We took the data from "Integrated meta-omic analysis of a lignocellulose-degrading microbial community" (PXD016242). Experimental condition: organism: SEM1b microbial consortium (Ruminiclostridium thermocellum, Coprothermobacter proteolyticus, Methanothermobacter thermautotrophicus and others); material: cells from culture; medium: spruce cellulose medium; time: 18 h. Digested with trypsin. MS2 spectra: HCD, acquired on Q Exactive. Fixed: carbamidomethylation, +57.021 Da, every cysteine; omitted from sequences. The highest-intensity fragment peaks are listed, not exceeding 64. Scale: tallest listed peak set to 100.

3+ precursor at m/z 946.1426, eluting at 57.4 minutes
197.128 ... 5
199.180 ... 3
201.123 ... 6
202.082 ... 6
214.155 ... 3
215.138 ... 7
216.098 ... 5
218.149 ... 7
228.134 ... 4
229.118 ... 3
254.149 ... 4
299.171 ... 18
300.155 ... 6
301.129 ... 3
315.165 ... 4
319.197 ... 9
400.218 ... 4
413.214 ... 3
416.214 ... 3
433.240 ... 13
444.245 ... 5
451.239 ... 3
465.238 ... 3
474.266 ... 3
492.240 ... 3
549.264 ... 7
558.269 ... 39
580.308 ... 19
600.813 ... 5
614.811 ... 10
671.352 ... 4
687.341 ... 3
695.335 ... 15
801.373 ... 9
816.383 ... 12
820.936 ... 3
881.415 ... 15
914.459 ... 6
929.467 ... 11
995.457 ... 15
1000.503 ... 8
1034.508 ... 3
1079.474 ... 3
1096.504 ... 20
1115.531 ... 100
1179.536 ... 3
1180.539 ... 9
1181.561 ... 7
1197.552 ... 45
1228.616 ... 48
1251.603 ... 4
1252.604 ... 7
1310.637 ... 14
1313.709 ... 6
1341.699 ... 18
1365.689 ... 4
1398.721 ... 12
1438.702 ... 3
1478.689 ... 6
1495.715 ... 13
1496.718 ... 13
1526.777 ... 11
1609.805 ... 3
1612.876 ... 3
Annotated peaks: [(218.15, "y2"), (319.20, "y3"), (433.24, "y4"), (580.31, "y5"), (695.34, "y6"), (881.42, "y7"), (995.46, "y8"), (1096.50, "y9"), (1197.55, "y10"), (1310.64, "y11"), (1438.70, "y12"), (1495.72, "y13"), (202.08, "b2"), (315.17, "b3"), (416.21, "b4"), (687.34, "b6"), (816.38, "b7"), (929.47, "b8"), (465.24, "b8^2+"), (1000.50, "b9"), (1115.53, "b10"), (558.27, "b10^2+"), (1228.62, "b11"), (614.81, "b11^2+"), (1341.70, "b12"), (671.35, "b12^2+"), (1398.72, "b13"), (1526.78, "b14"), (201.12, "y2-NH3"), (1079.47, "y9-NH3"), (1179.54, "y10-H2O"), (1478.69, "y13-NH3"), (492.24, "b9-NH3^2+"), (549.26, "b10-H2O^2+"), (1313.71, "a12"), (197.13, "internal-LT-H2O"), (215.14, "internal-LT"), (216.10, "internal-TN"), (229.12, "internal-DI"), (300.16, "internal-IAD"), (301.13, "internal-NW"), (400.22, "internal-GQIT"), (444.25, "internal-QITT"), (1496.72, "y13 isotope")]
First choice: NSLTRDEIADIIGQITTNWDFNTAK
P(correct): 99%
Mods: none; Molecular formula: C123H194N34O43; Error: +0.7 ppm; Protein match: Periplasmic sugar-binding protein (rbsB, B5Y8T2); Taxon: Coprothermobacter proteolyticus
Likely co-fragmented peptide: LNANLLAFMEAVEGAAGAK (2+, m/z 945.49): b2 228.13, b3 299.17, b4 413.21, y6 474.27, y13 1251.60